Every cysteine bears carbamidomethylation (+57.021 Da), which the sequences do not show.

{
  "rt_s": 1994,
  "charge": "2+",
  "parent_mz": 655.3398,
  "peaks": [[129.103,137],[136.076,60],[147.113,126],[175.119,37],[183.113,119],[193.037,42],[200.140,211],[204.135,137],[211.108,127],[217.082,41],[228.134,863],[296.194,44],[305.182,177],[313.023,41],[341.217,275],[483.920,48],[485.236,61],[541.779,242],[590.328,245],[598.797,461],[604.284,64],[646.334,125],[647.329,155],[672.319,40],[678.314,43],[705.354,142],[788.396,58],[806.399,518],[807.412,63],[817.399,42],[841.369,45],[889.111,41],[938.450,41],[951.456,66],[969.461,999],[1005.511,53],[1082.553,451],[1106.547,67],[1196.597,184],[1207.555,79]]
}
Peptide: INLYTDRETGK
Estimated confidence: very high, 99%
Modified residues: none | Error: -1.8 ppm | Share of listed intensity explained: 86% | Cleavages seen: 9 of 10 | Measured neutral mass: 1308.665 Da
Assigned peaks:
* 147.113 = y_1 +K
* 204.135 = y_2 +G
* 305.182 = y_3 +T
* 590.328 = y_5 +RE
* 705.354 = y_6 +D
* 806.399 = y_7 +T
* 969.461 = y_8 +Y
* 485.236 = y_8^2
* 1082.553 = y_9 +L
* 541.779 = y_9^2
* 1196.597 = y_10 +N
* 598.797 = y_10^2
* 228.134 = b_2 +IN
* 341.217 = b_3 +L
* 1005.511 = b_8
* 1106.547 = b_9 +T
* 129.103 = y_1-H2O
* 788.396 = y_7-H2O
* 951.456 = y_8-H2O
* 211.108 = b_2-NH3
* 200.140 = a_2
* 646.334 = parent-H2O^2
* 217.082 = internal TD
* 136.076 = imm. Y

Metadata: The sample originates from Homo sapiens. Peptides were fragmented with HCD.